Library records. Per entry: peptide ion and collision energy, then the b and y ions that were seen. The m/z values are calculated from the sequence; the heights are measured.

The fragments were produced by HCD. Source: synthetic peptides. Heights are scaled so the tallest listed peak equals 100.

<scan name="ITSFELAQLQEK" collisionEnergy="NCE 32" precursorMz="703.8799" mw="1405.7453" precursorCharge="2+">
<MZ>147.113 215.139 276.155 302.171 404.214 449.239 517.298 578.282 645.357 691.366 716.394 829.478 890.462 958.520 1105.589 1192.621 1293.668</MZ>
<abundance>8 44 17 3 27 2 52 11 38 2 100 90 3 70 38 100 32</abundance>
<assignment>"y1" "b2" "y2" "b3" "y3" "b4" "y4" "b5" "y5" "b6" "y6" "y7" "b8" "y8" "y9" "y10" "y11"</assignment>
</scan>

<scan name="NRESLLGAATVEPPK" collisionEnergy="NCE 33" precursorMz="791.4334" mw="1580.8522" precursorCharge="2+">
<MZ>147.113 244.166 341.218 456.749 470.261 507.272 713.394 841.453 912.490 1013.537 1112.606 1241.648</MZ>
<abundance>9 28 100 4 5 5 5 7 7 8 12 77</abundance>
<assignment>"y1" "y2" "y3" "b9++" "y4" "b10++" "b6" "b8" "b9" "b10" "b11" "b12"</assignment>
</scan>

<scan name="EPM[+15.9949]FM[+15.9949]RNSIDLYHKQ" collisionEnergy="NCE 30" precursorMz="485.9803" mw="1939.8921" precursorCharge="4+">
<MZ>147.076 206.619 275.171 288.150 344.692 402.206 412.230 425.226 458.748 474.238 502.264 523.261 559.285 572.273 575.294 604.624 637.336 688.378 710.854 803.405 916.489</MZ>
<abundance>92 16 48 27 77 39 100 36 11 47 64 86 10 25 65 5 5 31 10 76 5</abundance>
<assignment>"y1" "y3++" "y2" "y4++" "y5++" "y6++" "y3" "y10+++" "y7++" "y11+++" "y8++" "y12+++" "y9++" "y13+++" "y4" "y14+++" "y10++" "y5" "y11++" "y6" "y7"</assignment>
</scan>

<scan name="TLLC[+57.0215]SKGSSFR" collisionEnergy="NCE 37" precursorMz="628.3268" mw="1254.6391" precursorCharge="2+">
<MZ>175.119 215.139 322.187 328.223 341.188 384.704 409.219 464.719 488.254 496.251 521.261 553.273 577.803 681.368 703.381 760.402 768.400 928.431 1041.515 1154.599</MZ>
<abundance>22 100 4 11 4 4 5 46 1 10 29 70 6 33 1 1 80 95 62 1</abundance>
<assignment>"y1" "b2" "y2" "b3" "y6++" "y7++" "y3" "y8++" "b4" "y4" "y9++" "y5" "y10++" "y6" "b6" "b7" "y7" "y8" "y9" "y10"</assignment>
</scan>

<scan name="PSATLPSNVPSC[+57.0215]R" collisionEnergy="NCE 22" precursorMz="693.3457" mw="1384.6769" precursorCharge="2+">
<MZ>175.119 256.129 357.177 458.719 470.261 519.234 618.303 644.819 916.431 1029.515 1130.562</MZ>
<abundance>5 6 14 5 32 29 5 4 100 5 4</abundance>
<assignment>"y1" "b3" "b4" "y8++" "b5" "y4" "y5" "y12++" "y8" "y9" "y10"</assignment>
</scan>

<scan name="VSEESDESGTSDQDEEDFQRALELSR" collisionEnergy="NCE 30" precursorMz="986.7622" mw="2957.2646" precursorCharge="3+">
<MZ>175.119 187.108 316.150 375.235 445.193 504.278 560.317 617.831 647.252 682.352 688.399 746.873 804.387 868.416 925.929 969.445 1019.969 1048.480 1091.996 1119.627 1156.517 1214.031 1257.547 1322.068 1430.105</MZ>
<abundance>5 14 8 10 13 2 17 2 5 10 3 31 13 34 15 49 27 79 100 9 53 38 61 26 8</abundance>
<assignment>"y1" "b2" "b3" "y3" "b4" "y4" "y9++" "y10++" "b6" "y11++" "y6" "y12++" "y13++" "y14++" "y15++" "y16++" "y17++" "y18++" "y19++" "y9" "y20++" "y21++" "y22++" "y23++" "y25++"</assignment>
</scan>

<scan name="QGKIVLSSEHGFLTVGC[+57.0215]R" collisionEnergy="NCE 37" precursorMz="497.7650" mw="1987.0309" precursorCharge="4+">
<MZ>168.078 175.119 186.087 196.589 246.123 314.182 335.150 392.171 427.266 455.234 491.239 523.764 526.335 540.296 568.807 588.285 592.287 631.801 639.419 642.341 675.317 698.883 705.371 731.859 781.393 852.440 907.467 909.461 942.525 1046.520 1175.563 1349.627</MZ>
<abundance>5 19 2 1 3 3 8 100 7 3 53 13 6 3 10 1 36 2 1 4 8 2 14 4 1 8 1 25 4 5 1 1</abundance>
<assignment>"y2++" "y1" "b2" "y3++" "y4++" "b3" "y2" "y3" "b4" "y8++" "y4" "y9++" "b5" "b10++" "b11++" "y10++" "y5" "y11++" "b6" "b12++" "y12++" "b13++" "y6" "y13++" "y14++" "y7" "b17++" "y8" "b9" "y9" "y10" "y12"</assignment>
</scan>

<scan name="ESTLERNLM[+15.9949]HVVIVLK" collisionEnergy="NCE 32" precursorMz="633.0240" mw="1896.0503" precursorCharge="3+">
<MZ>147.113 217.082 260.197 318.130 359.265 404.276 472.246 472.349 477.794 545.763 571.418 614.293 663.827 669.408 670.486 713.361 733.929 769.903 790.471 807.545 819.438 830.400 840.995 884.511 943.484 1090.520</MZ>
<abundance>100 12 43 6 17 28 3 10 5 5 37 39 57 7 27 63 14 45 14 19 20 19 18 23 6 16</abundance>
<assignment>"y1" "b2" "y2" "b3" "y3" "y7++" "b8++" "y4" "y8++" "b9++" "y5" "b10++" "b11++" "y11++" "y6" "b12++" "y12++" "b13++" "y13++" "y7" "b14++" "b7" "y14++" "y15++" "b8" "b9"</assignment>
</scan>

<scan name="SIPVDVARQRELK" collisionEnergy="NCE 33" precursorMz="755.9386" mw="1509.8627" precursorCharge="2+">
<MZ>147.113 201.123 260.197 298.176 389.239 500.307 557.820 561.823 626.344 655.881 673.399 682.886 712.423 838.478 1122.638 1310.754</MZ>
<abundance>10 10 6 7 2 97 6 11 28 100 4 13 3 3 3 9</abundance>
<assignment>"y1" "b2" "y2" "b3" "y3" "y8++" "y9++" "b10++" "b11++" "y11++" "y5" "b12++" "y12++" "b8" "b10" "y11"</assignment>
</scan>

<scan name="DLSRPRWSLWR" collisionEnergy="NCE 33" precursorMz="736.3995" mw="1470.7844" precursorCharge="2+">
<MZ>175.119 229.118 361.198 472.251 622.344 649.344 678.886 725.405 747.394 1000.548 1297.680</MZ>
<abundance>41 7 5 14 8 19 100 3 8 12 9</abundance>
<assignment>"y1" "b2" "y2" "b4" "y9++" "b10++" "y10++" "b6" "y5" "y7" "b10"</assignment>
</scan>

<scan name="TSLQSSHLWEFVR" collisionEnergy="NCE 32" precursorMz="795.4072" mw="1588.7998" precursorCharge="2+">
<MZ>175.119 189.087 274.187 302.171 421.256 430.230 493.764 517.262 537.280 550.298 580.796 604.294 644.825 701.367 736.378 741.353 744.883 849.462 854.437 986.521 1040.516 1073.553 1160.585 1169.559 1288.643 1316.627 1401.727 1415.695 1488.759</MZ>
<abundance>24 21 6 8 27 9 11 2 5 23 12 2 18 41 68 14 21 53 14 51 5 47 100 8 42 5 9 3 2</abundance>
<assignment>"y1" "b2" "y2" "b3" "y3" "b4" "y7++" "b5" "y8++" "y4" "y9++" "b6" "y10++" "y11++" "y5" "b7" "y12++" "y6" "b8" "y7" "b9" "y8" "y9" "b10" "y10" "b11" "y11" "b12" "y12"</assignment>
</scan>

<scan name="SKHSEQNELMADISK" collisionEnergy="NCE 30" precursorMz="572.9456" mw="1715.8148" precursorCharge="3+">
<MZ>147.113 216.134 234.145 332.670 347.229 349.167 353.193 389.212 406.188 440.225 462.256 470.710 527.252 533.293 569.268 592.772 628.290 664.333 685.804 697.326 742.346 751.351 777.417 811.369 906.460 940.412 1020.503 1053.496 1370.600</MZ>
<abundance>9 11 21 4 16 3 2 2 12 4 11 40 23 47 4 3 1 100 6 10 1 4 48 6 10 16 5 3 1</abundance>
<assignment>"y1" "b2" "y2" "y6++" "y3" "b6++" "b3" "y7++" "b7++" "b4" "y4" "b8++" "b9++" "y5" "b5" "b10++" "b11++" "y6" "b12++" "b6" "b13++" "y13++" "y7" "b7" "y8" "b8" "y9" "b9" "b12"</assignment>
</scan>